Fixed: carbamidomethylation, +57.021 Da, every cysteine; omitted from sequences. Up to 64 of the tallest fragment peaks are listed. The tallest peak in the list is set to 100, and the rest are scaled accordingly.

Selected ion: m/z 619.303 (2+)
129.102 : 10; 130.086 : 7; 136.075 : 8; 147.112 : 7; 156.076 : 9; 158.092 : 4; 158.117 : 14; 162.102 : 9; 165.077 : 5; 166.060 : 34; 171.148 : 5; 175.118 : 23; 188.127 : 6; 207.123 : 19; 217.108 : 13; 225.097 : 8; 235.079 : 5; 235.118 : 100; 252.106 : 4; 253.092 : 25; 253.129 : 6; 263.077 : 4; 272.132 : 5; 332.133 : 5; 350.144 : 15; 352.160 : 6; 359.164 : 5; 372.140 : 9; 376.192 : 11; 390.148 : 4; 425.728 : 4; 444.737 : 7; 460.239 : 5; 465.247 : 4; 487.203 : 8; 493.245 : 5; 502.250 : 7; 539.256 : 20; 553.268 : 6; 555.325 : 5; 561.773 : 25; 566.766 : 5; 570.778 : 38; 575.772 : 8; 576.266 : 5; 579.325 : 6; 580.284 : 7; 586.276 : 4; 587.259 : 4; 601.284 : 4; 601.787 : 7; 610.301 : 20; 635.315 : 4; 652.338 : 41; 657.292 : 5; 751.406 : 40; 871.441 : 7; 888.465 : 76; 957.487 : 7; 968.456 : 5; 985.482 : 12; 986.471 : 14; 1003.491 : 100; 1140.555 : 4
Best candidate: PHN[Deamidated]HVLYSNR, 99%
Modifications: deamidation on N3; Chemical formula: C54H80N18O16; Calculated mass: 1236.6000 Da; Intensity explained: 76%; Bonds covered: 8 of 9; Species: Homo sapiens; Residues whose order the peaks leave open: S8-N9
Labelled peaks:
136.075 Imm-Y
158.092 y1-17
175.118 y1
207.123 a2
217.108 b2-18
225.097 internal-HN[Deamidated]-28
235.118 b2
253.092 internal-HN[Deamidated]
272.132 y2-17
332.133 b3-18
350.144 b3
352.160 internal-N[Deamidated]HV
359.164 y3-17
376.192 y3
390.148 internal-HN[Deamidated]H
444.737 y7(2+)
465.247 internal-N[Deamidated]HVL
487.203 b4
493.245 y8-18(2+)
502.250 y8(2+)
539.256 y4
561.773 y9-18(2+)
570.778 y9(2+)
586.276 b5
610.301 parent-18(2+)
635.315 y5-17
652.338 y5
751.406 y6
871.441 y7-17
888.465 y7
985.482 y8-18
986.471 y8-17
1003.491 y8
1140.555 y9

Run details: The sample comes from Homo sapiens. The technique used to fragment the peptides was HCD.